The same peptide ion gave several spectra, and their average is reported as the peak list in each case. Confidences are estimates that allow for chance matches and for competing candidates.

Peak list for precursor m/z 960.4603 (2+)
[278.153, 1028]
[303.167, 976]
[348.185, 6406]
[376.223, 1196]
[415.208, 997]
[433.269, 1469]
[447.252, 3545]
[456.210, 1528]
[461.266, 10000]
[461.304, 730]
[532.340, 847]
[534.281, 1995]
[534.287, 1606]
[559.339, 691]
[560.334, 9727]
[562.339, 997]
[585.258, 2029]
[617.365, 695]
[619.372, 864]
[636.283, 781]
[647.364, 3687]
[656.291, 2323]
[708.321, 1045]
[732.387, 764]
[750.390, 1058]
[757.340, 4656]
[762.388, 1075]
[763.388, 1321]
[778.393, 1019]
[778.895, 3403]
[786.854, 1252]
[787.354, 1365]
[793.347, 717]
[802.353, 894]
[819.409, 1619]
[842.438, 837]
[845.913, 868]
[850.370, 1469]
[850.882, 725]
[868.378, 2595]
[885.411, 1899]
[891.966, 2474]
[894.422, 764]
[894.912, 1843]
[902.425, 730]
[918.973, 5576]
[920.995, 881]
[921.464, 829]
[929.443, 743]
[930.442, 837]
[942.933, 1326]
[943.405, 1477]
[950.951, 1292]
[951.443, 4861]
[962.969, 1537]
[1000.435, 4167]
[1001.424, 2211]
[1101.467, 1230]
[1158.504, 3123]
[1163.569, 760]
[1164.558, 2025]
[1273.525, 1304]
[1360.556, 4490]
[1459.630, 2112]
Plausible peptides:
* AIYIVSDGTGWTAEHSVN, 99%
Modifications: none
Molecular formula: C85H126N22O29
Matched intensity: 63%
Backbone bonds with an ion: 14 of 17
Source protein: Pyruvate, phosphate dikinase regulatory protein, chloroplastic (PDRP1, Q195N6)
Organism: Zea mays
Order taken from the database: A1-I2, H15-V17
Explained peaks: {"y4": 456.21, "y5": 585.26, "y6": 656.29, "y7": 757.34, "y8": 943.41, "y9": 1000.44, "y10": 1101.47, "y11": 1158.50, "y12": 1273.53, "y13": 1360.56, "y14": 1459.63, "y15 2+": 786.85, "y16 2+": 868.38, "b3": 348.19, "b4": 461.27, "b5": 560.33, "b6": 647.36, "b7": 762.39, "b8": 819.41, "b11": 1163.57, "b17 2+": 894.42, "b9-H2O": 902.43, "b17-H2O 2+": 885.41, "a4": 433.27, "a5": 532.34, "a6": 619.37, "precursor-H2O 2+": 951.44, "IVSD internal": 415.21, "y15 2+ isotope": 787.35, "y9 isotope": 1001.42}

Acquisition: The sample was obtained from Zea mays. Acquired with CID fragmentation.